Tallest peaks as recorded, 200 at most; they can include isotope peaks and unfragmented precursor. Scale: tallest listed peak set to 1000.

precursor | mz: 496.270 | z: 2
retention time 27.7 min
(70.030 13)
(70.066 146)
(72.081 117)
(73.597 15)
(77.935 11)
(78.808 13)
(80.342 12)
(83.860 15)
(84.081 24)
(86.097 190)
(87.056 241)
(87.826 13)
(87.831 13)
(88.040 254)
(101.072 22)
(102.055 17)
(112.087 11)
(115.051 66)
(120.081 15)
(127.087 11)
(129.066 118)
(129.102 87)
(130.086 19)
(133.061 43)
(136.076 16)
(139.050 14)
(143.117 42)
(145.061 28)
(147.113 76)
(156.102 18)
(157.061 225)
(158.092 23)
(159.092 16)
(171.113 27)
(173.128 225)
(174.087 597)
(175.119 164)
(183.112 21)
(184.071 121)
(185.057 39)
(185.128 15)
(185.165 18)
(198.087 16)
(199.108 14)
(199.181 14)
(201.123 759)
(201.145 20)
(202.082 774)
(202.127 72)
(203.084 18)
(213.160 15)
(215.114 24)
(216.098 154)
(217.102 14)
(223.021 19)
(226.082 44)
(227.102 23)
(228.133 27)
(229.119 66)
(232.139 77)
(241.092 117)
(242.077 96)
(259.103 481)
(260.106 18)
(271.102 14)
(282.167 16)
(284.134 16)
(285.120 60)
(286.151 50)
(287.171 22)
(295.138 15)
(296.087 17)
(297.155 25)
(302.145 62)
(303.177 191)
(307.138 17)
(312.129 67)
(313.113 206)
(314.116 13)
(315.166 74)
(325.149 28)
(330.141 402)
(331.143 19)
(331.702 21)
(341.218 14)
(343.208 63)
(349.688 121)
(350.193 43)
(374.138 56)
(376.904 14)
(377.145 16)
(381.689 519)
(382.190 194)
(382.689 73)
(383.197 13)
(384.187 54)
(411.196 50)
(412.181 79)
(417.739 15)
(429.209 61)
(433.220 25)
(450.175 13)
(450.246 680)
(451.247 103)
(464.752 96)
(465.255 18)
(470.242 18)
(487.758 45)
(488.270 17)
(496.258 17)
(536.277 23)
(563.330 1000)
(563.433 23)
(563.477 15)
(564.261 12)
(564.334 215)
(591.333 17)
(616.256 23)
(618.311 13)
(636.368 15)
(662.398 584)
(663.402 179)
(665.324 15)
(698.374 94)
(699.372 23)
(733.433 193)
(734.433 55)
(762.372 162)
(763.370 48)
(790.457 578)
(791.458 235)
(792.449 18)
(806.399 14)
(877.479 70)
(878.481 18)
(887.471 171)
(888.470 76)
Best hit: NSGAVLFAGR
Estimated confidence: 0.99
Other candidates: none in contention
Intensity explained: 63%
Bonds covered: 8 of 9
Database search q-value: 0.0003
Source protein: Serpin domain-containing protein (PSYICH_LOCUS5996, A0A9P0CN97)
Species: Psylliodes chrysocephalus
Neutral mass: 990.525 Da
Peak labels: 175.119 y1, 232.139 y2, 303.177 y3, 450.246 y4, 563.330 y5, 282.167 y5++, 662.398 y6, 331.702 y6++, 733.433 y7, 790.457 y8, 202.082 b2, 259.103 b3, 330.141 b4, 429.209 b5, 158.092 y1-NH3, 215.114 y2-NH3, 286.151 y3-NH3, 433.220 y4-NH3, 184.071 b2-H2O, 185.057 b2-NH3, 241.092 b3-H2O, 242.077 b3-NH3, 312.129 b4-H2O, 313.113 b4-NH3, 411.196 b5-H2O, 412.181 b5-NH3, 87.056 a1, 174.087 a2, 302.145 a4, 487.758 parent-NH3++, 101.072 int GA-CO, 129.066 int GA, 143.117 int AV-CO, 145.061 int SG, 171.113 int AV, 185.165 int VL-CO, 198.087 int SGA-H2O, 213.160 int VL, 216.098 int SGA, 228.133 int GAV, 315.166 int SGAV, 341.218 int GAVL, 72.081 imm V, 86.097 imm L/I, 112.087 imm R-NH3, 120.081 imm F, 203.084 b2 13C, 217.102 int SGA 13C, 260.106 b3 13C, 314.116 b4-NH3 13C, 331.143 b4 13C, 451.247 y4 13C, 663.402 y6 13C, 734.433 y7 13C, 791.458 y8 13C

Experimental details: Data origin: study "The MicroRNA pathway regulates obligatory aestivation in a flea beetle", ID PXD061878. Species of origin: Psylliodes chrysocephalus. The sample: material: whole body, adult females (pool of 4). Digestion protease: trypsin. Acquisition: HCD on Q Exactive.